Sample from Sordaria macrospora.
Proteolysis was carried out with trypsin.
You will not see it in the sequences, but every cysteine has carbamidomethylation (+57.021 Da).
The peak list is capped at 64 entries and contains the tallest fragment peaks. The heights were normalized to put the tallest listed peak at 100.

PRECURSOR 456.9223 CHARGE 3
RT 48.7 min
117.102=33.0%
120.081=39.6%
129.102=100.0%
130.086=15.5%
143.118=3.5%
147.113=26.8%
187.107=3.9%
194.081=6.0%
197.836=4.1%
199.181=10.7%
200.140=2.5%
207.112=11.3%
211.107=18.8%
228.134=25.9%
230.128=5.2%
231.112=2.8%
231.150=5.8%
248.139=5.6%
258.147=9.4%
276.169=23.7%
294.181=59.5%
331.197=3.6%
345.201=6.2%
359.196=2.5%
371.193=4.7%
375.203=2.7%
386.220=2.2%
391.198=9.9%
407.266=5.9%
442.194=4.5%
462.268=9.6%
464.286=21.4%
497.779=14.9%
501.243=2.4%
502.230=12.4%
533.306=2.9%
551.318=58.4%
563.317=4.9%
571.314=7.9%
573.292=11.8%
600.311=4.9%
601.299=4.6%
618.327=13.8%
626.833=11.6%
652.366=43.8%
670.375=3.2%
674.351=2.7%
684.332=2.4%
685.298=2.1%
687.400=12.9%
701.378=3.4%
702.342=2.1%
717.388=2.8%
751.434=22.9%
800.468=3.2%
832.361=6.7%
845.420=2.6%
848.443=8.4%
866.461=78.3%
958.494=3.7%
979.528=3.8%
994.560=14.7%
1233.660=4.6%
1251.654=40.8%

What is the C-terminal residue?
K = lysine.

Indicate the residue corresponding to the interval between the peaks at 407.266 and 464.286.
Observed difference: 57.020. Matching residue: glycine (G). Residue mass: 57.021.

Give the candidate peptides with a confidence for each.
1. VQFKDVTSGIFK, 99%

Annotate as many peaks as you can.
147.113 -> y1, 294.181 -> y2, 407.266 -> y3, 464.286 -> y4, 551.318 -> y5, 652.366 -> y6, 751.434 -> y7, 866.461 -> y8, 994.560 -> y9, 497.779 -> y9²⁺, 571.314 -> y10²⁺, 228.134 -> b2, 375.203 -> b3, 618.327 -> b5, 717.388 -> b6, 359.196 -> b6²⁺, 129.102 -> y1-H2O, 130.086 -> y1-NH3, 276.169 -> y2-H2O, 533.306 -> y5-H2O, 848.443 -> y8-H2O, 626.833 -> y11-NH3²⁺, 211.107 -> b2-NH3, 600.311 -> b5-H2O, 601.299 -> b5-NH3, 200.140 -> a2, 258.147 -> int SGI, 391.198 -> int FKD, 120.081 -> immonium F